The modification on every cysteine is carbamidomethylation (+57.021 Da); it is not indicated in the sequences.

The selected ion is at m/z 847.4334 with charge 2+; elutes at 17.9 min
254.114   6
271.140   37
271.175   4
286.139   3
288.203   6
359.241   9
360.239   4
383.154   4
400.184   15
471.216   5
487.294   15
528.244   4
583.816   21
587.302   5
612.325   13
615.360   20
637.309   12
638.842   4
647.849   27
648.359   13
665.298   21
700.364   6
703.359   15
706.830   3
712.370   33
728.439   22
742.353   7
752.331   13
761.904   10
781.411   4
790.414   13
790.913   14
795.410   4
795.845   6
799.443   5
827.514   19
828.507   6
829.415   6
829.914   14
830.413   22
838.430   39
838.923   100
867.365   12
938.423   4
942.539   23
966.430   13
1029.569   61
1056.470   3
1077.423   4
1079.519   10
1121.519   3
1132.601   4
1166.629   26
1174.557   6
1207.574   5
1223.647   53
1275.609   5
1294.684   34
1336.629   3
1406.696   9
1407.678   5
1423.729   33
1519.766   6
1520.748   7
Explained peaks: 288.203 -> y2, 359.241 -> y3, 487.294 -> y4, 615.360 -> y5, 728.439 -> y6, 827.514 -> y7, 942.539 -> y8, 1029.569 -> y9, 1166.629 -> y10, 583.816 -> y10++, 1223.647 -> y11, 612.325 -> y11++, 1294.684 -> y12, 647.849 -> y12++, 1423.729 -> y13, 712.370 -> y13++, 761.904 -> y14++, 790.414 -> y15++, 271.140 -> b3, 400.184 -> b4, 471.216 -> b5, 528.244 -> b6, 665.298 -> b7, 752.331 -> b8, 867.365 -> b9, 966.430 -> b10, 1079.519 -> b11, 1207.574 -> b12, 1519.766 -> b15, 271.175 -> y2-NH3, 638.842 -> y12-H2O++, 1406.696 -> y13-NH3, 703.359 -> y13-H2O++, 781.411 -> y15-H2O++, 254.114 -> b3-NH3, 383.154 -> b4-NH3, 637.309 -> a7, 838.430 -> precursor-H2O++, 838.923 -> precursor-NH3++, 286.139 -> int. GVE, 790.913 -> y15++ iso1
First choice: NGVEAGHSDVLQQAIR
Match probability: 99%
Modified residues: none
Matched intensity: 85%
Backbone bonds with an ion: 15 of 15
Precursor neutral mass: 1692.852 Da
Order not shown by the fragments: none

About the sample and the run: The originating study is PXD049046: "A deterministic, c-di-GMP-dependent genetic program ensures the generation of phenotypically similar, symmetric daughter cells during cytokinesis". The sample was prepared from Myxococcus xanthus. The study asks how the diguanylate cyclase DmxA is recruited to the cell division site in Myxococcus xanthus and how its cytokinesis-timed c-di-GMP burst yields phenotypically similar daughter cells. Proximity labelling with miniTurbo-tagged baits (DmxA, FtsK) versus an sfGFP-miniTurbo control was used in cephalexin-treated cells to find divisome partners. Conditions of this sample: material: cells; treatment: biotin 100 µM and cephalexin 35 µg/ml; time: 4 h; medium: 1% CTT liquid medium; extract: streptavidin enrichment of biotinylated proteins, on-bead tryptic digest. Enzymatic digestion was performed using trypsin. MS2 spectra: HCD, acquired on Orbitrap Exploris 480.